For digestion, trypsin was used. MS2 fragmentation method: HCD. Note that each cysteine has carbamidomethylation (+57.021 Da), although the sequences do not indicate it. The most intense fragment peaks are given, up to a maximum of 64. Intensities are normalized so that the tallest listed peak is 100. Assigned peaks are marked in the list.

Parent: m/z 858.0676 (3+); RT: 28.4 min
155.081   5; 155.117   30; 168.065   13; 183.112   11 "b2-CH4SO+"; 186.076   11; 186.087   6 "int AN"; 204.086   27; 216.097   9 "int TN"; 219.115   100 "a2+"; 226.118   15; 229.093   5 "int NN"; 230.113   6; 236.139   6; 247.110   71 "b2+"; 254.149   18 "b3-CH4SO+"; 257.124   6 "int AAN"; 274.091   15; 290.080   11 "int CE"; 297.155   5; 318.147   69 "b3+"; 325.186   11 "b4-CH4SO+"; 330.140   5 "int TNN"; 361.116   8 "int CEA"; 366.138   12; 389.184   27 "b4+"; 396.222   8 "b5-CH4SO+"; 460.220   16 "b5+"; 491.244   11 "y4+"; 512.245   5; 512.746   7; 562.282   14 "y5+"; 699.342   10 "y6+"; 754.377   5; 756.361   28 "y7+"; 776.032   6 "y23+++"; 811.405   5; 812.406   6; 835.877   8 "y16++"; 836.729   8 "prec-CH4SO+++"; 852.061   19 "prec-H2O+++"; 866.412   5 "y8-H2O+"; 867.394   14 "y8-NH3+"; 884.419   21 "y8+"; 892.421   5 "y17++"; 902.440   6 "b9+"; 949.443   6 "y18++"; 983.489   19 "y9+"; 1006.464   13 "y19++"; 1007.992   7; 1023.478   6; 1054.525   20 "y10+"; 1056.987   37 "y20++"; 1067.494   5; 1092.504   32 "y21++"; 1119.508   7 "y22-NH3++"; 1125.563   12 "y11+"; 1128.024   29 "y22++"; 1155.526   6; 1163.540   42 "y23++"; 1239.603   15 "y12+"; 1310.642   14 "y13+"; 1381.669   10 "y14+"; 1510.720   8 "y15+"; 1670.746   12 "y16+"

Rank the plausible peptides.
M[+15.9949]VAAATNNLCEAANAAVQGHASQEK (99%)